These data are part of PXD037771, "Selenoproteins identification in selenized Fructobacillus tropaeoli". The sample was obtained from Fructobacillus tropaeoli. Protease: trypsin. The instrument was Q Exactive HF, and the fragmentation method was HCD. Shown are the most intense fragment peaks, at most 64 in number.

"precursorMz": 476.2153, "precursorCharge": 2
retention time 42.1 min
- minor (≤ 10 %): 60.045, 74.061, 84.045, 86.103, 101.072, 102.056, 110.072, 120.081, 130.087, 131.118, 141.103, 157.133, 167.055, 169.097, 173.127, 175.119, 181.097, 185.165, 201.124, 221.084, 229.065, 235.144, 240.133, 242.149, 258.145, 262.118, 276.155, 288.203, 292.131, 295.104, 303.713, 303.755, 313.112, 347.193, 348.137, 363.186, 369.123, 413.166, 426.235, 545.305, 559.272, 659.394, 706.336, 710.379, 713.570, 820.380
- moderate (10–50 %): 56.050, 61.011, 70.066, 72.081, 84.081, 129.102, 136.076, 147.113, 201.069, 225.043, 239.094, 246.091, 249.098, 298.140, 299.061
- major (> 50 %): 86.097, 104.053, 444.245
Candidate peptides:
1. MNFDPAEK (0.99)
Formula: C41H62N10O14S
Error: -0.8 ppm
Share of listed intensity explained: 46%
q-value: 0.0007
Specificity: one end was not made by the enzyme
Peak assignments: 104.053 [immonium M], 444.245 [y4], 70.066 [immonium P], 246.091 [b2], 84.081 [immonium K-17], 298.140 [internal-PAE], 147.113 [y1], 129.102 [y1-18], 276.155 [y2], 120.081 [immonium F], 258.145 [y2-18], 229.065 [b2-17], 130.087 [y1-17], 559.272 [y5], 84.045 [immonium E-18], 706.336 [y6], 347.193 [y3], 102.056 [immonium E], 426.235 [y4-18], 820.380 [y7], 413.166 [internal-DPAE]